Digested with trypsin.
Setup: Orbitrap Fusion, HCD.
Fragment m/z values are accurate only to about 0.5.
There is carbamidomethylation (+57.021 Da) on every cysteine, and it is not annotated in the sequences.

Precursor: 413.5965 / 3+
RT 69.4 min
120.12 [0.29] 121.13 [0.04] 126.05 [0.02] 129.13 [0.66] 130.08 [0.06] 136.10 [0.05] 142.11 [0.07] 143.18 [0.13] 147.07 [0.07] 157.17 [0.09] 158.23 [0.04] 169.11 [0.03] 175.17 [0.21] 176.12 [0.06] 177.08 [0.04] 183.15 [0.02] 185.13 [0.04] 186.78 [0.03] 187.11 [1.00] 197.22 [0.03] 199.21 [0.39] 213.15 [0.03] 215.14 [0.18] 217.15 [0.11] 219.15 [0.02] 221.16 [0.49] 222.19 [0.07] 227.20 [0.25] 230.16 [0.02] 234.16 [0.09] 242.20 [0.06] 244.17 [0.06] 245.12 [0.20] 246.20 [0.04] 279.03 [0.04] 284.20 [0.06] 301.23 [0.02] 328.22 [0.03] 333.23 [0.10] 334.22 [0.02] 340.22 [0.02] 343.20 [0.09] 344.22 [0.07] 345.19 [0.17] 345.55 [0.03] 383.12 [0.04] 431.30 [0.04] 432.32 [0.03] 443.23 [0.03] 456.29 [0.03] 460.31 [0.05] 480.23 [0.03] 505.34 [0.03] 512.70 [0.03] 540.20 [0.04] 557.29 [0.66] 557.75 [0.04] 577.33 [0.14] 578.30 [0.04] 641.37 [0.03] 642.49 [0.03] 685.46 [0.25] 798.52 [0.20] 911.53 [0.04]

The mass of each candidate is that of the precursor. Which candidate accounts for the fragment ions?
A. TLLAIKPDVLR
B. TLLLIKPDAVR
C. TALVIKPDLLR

Chosen: B (TLLLIKPDAVR). Matched b and y ions by option: 6 for A, 14 for B and 1 for C.

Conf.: 99%
Fragment ions: 157.17 -> y1-H2O; 175.17 -> y1; 187.11 -> a2; 197.22 -> b2-H2O; 215.14 -> b2; 221.16 -> b4 2+; 333.23 -> b6-NH3 2+ or b6-H2O 2+; 343.20 -> y6 2+; 345.19 -> y3; 443.23 -> y4-NH3; 456.29 -> y8 2+; 460.31 -> y4; 557.29 -> y5; 685.46 -> y6; 798.52 -> y7; 911.53 -> y8